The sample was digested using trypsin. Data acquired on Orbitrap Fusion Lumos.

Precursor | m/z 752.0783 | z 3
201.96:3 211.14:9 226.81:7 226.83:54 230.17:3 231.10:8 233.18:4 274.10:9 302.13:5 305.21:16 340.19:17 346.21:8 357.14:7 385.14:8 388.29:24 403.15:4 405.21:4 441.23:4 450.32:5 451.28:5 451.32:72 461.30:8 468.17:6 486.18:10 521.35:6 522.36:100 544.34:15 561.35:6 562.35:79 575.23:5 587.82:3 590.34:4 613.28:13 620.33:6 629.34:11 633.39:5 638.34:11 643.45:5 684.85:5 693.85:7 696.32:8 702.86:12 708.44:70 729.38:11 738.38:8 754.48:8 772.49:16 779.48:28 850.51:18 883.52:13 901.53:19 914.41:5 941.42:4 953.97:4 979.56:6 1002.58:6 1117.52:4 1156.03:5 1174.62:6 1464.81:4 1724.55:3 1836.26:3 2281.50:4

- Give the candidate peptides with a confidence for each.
  EK(tmtpro)PLETGDTEAAWAK(tmtpro)
Confidence: very strong

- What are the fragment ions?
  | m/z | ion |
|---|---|
| 211.14 | int(PL) |
| 231.10 | int(ET) |
| 274.10 | int(TGD) |
| 302.13 | int(TEA) |
| 305.21 | intact tag |
| 340.19 | int(PLE) |
| 346.21 | y3-NH3++ |
| 403.15 | int(ETGD) |
| 441.23 | int(PLET) |
| 451.32 | y1 |
| 522.36 | y2 |
| 544.34 | b2-H2O |
| 562.35 | b2 |
| 587.82 | b8++ |
| 613.28 | int(PLETGD) |
| 629.34 | b9-H2O++ |
| 638.34 | b9++ |
| 643.45 | int(K(tmtpro)PL) |
| 693.85 | b10-H2O++ |
| 702.86 | b10++ |
| 708.44 | y3 |
| 729.38 | b11-H2O++ |
| 738.38 | b11++ |
| 754.48 | b4-H2O |
| 772.49 | b4 |
| 779.48 | y4 |
| 850.51 | y5 |
| 883.52 | b5-H2O |
| 901.53 | b5 |
| 979.56 | y6 |
| 1002.58 | b6 |
| 1174.62 | b8 |